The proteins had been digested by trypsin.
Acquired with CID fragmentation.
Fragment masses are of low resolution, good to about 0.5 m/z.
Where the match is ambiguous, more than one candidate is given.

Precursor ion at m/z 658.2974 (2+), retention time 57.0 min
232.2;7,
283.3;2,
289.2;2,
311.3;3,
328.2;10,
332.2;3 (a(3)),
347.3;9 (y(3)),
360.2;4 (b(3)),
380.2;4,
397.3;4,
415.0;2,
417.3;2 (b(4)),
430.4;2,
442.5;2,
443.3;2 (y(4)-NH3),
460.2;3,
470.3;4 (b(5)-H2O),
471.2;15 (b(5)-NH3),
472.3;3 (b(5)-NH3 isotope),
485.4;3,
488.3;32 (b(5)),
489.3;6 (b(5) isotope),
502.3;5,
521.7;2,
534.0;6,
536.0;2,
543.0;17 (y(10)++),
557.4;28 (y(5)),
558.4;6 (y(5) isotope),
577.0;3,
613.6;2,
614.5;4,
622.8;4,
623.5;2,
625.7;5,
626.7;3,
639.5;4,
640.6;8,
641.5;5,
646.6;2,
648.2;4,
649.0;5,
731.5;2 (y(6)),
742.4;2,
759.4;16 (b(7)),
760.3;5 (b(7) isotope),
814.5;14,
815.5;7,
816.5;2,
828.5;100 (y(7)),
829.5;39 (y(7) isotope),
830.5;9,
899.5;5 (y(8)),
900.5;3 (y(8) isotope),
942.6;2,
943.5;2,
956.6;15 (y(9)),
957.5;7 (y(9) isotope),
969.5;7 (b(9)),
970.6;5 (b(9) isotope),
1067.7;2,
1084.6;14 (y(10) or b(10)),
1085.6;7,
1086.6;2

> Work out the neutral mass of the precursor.
It is 1314.580 Da, since (m/z − 1.00728) × 2 gives that value.

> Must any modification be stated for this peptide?
Affirmative: carbamidomethylation on C2 and propionamide on C7.

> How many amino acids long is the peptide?
A total of 12 residues.

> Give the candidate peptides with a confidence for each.
  AC[Carbamidomethyl]QGAPC[Propionamide]PIDGR (90%)